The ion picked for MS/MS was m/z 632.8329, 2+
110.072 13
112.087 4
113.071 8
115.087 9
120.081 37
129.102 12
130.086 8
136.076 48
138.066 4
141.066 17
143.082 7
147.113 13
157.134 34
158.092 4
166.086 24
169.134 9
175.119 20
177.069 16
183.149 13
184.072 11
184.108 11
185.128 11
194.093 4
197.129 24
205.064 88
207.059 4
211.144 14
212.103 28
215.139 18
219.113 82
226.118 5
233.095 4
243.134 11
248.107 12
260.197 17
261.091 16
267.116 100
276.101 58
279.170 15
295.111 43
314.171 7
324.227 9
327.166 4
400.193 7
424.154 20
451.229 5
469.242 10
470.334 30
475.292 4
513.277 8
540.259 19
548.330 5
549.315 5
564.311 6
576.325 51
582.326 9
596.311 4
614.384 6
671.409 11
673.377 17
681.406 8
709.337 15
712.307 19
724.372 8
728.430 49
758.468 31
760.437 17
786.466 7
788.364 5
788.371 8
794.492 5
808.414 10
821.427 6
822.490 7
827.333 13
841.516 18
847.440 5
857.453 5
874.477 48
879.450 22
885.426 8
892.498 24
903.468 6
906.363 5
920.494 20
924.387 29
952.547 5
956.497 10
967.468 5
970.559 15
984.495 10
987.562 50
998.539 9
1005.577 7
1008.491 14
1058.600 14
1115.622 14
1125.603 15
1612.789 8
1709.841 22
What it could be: {"YMEIGGGSPILK": 0.99}
Mods: none
Chemical formula: C57H93N13O17S
Error: -1.6 ppm
Explained intensity: 24%
Bond coverage: 8 of 11
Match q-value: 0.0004
Residues whose order the peaks leave open: Y1-M2, G7-S8, P9-I10
Peak identities:
147.113,y1
260.197,y2
470.334,y4
614.384,y6
671.409,y7
728.430,y8
841.516,y9
970.559,y10
295.111,b2
424.154,b3
129.102,y1-H2O
130.086,y1-NH3
952.547,y10-H2O
267.116,a2
324.227,internal PIL
136.076,imm. Y

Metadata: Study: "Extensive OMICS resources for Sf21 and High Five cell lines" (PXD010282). Species in the dataset: Spodoptera frugiperda and Trichoplusia ni. Sample details: strain: Sf21; material: cells; extract: tryptic peptides, high pH reversed-phase prefractionated; method: MaxQuant Andromeda peak list, HCD FTMS. Peptides were produced with trypsin as the protease. The peak lists were processed by MaxQuant, which moves fragments of known charge to their 1+ m/z.